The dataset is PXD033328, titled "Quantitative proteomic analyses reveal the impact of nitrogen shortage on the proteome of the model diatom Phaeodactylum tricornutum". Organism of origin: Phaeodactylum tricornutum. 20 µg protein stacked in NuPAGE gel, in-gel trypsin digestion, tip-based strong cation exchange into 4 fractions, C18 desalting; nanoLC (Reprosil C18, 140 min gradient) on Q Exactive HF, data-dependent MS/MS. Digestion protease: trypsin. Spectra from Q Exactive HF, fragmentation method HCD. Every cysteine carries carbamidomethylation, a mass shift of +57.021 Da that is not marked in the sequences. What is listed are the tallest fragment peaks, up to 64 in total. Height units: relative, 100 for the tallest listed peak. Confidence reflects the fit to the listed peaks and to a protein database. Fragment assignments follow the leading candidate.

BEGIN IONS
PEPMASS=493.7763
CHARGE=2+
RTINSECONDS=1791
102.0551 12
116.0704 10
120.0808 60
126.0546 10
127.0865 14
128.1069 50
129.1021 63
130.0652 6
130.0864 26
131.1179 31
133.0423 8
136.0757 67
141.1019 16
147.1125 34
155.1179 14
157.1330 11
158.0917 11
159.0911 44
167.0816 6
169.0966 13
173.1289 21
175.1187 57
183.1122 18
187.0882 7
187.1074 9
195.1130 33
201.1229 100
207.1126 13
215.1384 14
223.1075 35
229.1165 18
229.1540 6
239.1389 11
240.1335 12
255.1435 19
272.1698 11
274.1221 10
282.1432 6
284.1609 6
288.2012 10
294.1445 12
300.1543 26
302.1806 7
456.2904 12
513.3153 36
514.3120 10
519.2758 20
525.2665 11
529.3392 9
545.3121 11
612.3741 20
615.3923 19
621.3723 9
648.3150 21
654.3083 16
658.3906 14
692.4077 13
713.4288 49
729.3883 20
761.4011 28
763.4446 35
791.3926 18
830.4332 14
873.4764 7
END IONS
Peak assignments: immonium C(cam) 133.0423 | y1-NH3 158.0917 | y1 175.1187 | y2-NH3 255.1435 | y2 272.1698 | b2 274.1221 | y4 456.2904 | y5 513.3153 | y6 612.3741 | y7 713.4288 | y8 873.4764
Sequence: LCTVGLAPR
Match probability: 0.99
PTMs: only the fixed ones
Molecular formula: C42H75N13O12S
Precursor mass error: +0.2 ppm
Matched intensity: 18%
Bonds covered: 7 of 8
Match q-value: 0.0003
Neutral mass: 985.538 Da
Order taken from the database: L6-A7